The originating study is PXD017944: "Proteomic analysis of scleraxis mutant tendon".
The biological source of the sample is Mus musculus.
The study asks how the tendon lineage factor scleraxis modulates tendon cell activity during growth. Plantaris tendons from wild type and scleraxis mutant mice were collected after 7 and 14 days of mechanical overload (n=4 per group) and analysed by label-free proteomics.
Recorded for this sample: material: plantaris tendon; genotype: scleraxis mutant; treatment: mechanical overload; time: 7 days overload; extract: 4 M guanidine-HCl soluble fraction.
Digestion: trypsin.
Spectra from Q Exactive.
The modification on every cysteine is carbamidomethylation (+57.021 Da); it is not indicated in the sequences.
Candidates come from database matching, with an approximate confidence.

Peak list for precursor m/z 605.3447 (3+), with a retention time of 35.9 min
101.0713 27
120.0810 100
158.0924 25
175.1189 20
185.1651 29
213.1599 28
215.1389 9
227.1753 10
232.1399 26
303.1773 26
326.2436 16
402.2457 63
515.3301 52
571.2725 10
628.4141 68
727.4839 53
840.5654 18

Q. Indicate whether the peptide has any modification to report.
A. None.

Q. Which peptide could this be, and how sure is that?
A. IEDNVQQFLVLLVAGR
Probability: 99%

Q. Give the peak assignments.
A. 120.0810 = immonium F; 628.4141 = y6; 402.2457 = y4; 727.4839 = y7; 515.3301 = y5; 185.1651 = internal LV-28; 213.1599 = internal LV; 101.0713 = immonium Q; 232.1399 = y2; 303.1773 = y3; 158.0924 = y1-17; 175.1189 = y1; 840.5654 = y8; 326.2436 = internal LVL; 227.1753 = internal LL; 571.2725 = b5; 215.1389 = a2

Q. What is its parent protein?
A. Collagen alpha-3(VI) chain (Col6a3, E9PWQ3), residues 935 to 950.

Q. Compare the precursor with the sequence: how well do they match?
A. The m/z calculates to 605.3439, so the error is +1.4 ppm.

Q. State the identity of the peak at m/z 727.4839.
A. m/z 727.4839 corresponds to y7, i.e. the last 7 residues (VLLVAGR), charge 1+.

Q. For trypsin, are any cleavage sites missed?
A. No.